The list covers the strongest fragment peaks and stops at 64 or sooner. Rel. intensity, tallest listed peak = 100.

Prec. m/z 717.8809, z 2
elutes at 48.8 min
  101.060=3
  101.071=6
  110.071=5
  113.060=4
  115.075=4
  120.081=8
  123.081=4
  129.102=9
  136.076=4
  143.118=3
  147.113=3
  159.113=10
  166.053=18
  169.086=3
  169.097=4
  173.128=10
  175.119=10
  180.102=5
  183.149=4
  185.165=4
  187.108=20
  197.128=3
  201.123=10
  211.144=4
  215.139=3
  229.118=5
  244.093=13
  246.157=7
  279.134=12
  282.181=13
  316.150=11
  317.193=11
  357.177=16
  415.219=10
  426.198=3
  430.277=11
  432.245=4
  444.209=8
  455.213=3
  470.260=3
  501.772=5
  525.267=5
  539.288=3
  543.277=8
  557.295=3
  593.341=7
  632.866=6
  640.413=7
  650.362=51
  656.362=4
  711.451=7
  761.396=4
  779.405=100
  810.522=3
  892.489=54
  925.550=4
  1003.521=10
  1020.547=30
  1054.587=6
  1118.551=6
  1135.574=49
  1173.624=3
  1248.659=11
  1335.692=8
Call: VSLDQIEGYLAAR (99%)
Formula: C63H103N17O21 | Theoretical neutral mass: 1433.7514 Da | Explained intensity: 77% | Bonds covered: 12 of 12 | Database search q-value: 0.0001 | Source protein: Glycine--tRNA ligase (glyQS, A0ABY3GS51) | Location: 444-456 | Taxon: Streptomyces albidoflavus | Measured neutral mass: 1433.747 Da | Order taken from the database: none
Ion assignments: 175.119: y1, 246.157: y2, 317.193: y3, 430.277: y4, 593.341: y5, 650.362: y6, 779.405: y7, 892.489: y8, 1020.547: y9, 1135.574: y10, 1248.659: y11, 1335.692: y12, 187.108: b2, 415.219: b4, 543.277: b5, 656.362: b6, 761.396: y7-H2O, 1003.521: y9-NH3, 501.772: y9-H2O²⁺, 169.097: b2-H2O, 282.181: b3-H2O, 525.267: b5-H2O, 159.113: a2, 173.128: int. SL-CO, 201.123: int. SL, 229.118: int. LD, 244.093: int. DQ, 316.150: int. SLD, 357.177: int. LDQ, 444.209: int. SLDQ, 470.260: int. LDQI, 101.071: Q immonium, 136.076: Y immonium

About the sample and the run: Protease: trypsin. Acquired on Orbitrap Exploris 480 with HCD.